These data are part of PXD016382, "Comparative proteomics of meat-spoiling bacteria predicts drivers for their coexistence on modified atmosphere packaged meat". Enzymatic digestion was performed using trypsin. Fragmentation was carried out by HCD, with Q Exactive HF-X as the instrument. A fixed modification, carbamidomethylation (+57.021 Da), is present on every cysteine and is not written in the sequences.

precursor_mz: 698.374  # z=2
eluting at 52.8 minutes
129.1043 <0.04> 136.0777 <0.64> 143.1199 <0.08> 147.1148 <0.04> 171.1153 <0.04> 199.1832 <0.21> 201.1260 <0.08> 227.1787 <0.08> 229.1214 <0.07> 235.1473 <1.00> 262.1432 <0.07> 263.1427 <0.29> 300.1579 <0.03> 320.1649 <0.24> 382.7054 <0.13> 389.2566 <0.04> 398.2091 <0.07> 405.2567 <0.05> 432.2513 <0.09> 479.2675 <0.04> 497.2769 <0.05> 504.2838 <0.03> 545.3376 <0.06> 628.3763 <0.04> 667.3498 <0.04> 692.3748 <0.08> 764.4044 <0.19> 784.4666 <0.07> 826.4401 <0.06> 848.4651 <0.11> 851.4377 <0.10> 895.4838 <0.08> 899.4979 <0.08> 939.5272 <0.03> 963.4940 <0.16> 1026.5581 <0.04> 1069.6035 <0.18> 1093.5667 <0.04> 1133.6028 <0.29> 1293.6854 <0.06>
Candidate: YVGLDGVM(+15.99)LGIDK - almost certain
Molecular formula: C62H102N14O20S
Explained intensity: 74%
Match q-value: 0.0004
Species: Carnobacterium divergens
Precursor neutral mass: 1394.733 Da
Stretches of unproven order: Y1-V2, G6-V7, G10-I11
Interpreted peaks: {"235.1473": "a2", "136.0777": "immonium Y", "263.1427": "b2", "1133.6028": "y11", "320.1649": "b3", "1069.6035": "y11-CH4SO", "963.4940": "y9", "848.4651": "y8", "432.2513": "y4", "692.3748": "y6", "899.4979": "y9-CH4SO", "201.1260": "LD-CO internal", "143.1199": "GL-CO internal", "262.1432": "y2", "229.1214": "LD internal", "784.4666": "y8-CH4SO", "545.3376": "y5", "628.3763": "y6-CH4SO", "171.1153": "GL internal", "147.1148": "y1", "129.1043": "y1-H2O"}